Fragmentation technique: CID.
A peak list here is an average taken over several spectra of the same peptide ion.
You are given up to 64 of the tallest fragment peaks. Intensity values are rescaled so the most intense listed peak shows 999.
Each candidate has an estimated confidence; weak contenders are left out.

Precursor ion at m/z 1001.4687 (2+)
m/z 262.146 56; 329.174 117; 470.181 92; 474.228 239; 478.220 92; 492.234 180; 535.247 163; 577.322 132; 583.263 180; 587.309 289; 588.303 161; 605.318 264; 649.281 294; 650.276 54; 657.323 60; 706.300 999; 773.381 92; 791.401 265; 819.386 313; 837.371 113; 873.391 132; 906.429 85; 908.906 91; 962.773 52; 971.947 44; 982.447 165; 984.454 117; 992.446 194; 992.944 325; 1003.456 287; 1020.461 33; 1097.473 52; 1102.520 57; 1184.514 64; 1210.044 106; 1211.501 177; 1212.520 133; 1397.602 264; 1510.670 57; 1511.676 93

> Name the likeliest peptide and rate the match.
#1 SVAAYLWDNYLGGGGSESR	99%

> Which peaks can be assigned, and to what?
* 262.146 = y2 +SR
* 478.220 = y4 +SE
* 535.247 = y5 +G
* 649.281 = y7 +GG
* 706.300 = y8 +G
* 819.386 = y9 +L
* 982.447 = y10 +Y
* 1211.501 = y12 +DN
* 1397.602 = y13 +W
* 1510.670 = y14 +L
* 837.371 = y15^2+ +Y
* 329.174 = b4
* 492.234 = b5 +Y
* 605.318 = b6 +L
* 791.401 = b7 +W
* 906.429 = b8 +D
* 1020.461 = b9 +N
* 474.228 = b5-H2O
* 587.309 = b6-H2O
* 773.381 = b7-H2O
* 1003.456 = b9-NH3
* 577.322 = a6
* 992.446 = precursor-H2O^2+
* 992.944 = precursor-NH3^2+
* 588.303 = b6-H2O iso1
* 650.276 = y7 iso1
* 1212.520 = y12 iso1
* 1511.676 = y14 iso1